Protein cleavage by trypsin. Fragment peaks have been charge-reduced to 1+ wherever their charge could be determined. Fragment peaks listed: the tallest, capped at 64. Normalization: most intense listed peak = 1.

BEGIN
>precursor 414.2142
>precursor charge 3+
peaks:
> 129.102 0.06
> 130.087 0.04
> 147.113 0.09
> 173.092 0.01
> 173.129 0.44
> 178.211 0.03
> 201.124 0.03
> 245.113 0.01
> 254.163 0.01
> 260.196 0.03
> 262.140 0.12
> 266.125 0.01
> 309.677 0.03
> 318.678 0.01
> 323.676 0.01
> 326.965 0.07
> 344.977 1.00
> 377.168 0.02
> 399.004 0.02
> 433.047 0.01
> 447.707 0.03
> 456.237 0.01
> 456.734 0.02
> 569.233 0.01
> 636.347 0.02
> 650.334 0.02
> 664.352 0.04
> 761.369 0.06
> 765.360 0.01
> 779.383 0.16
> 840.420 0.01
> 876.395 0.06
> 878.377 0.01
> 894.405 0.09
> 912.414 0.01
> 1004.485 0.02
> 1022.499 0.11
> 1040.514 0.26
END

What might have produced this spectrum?
SIEALRGHDDK
Est. probability: 0.99
Close rivals: n/a

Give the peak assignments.
173.129 = a2 | 1040.514 = y9 | 262.140 = y2 | 1022.499 = y9-H2O | 147.113 = y1 | 129.102 = y1-H2O | 130.087 = y1-NH3 | 201.124 = b2 | 377.168 = y3 | 456.237 = y8(2+) | 245.113 = y2-NH3

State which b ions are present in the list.
b2.

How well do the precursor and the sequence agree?
The m/z calculates to 414.2142, so the error is 0.0 ppm.

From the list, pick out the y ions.
y1, y2, y3, y8 and y9.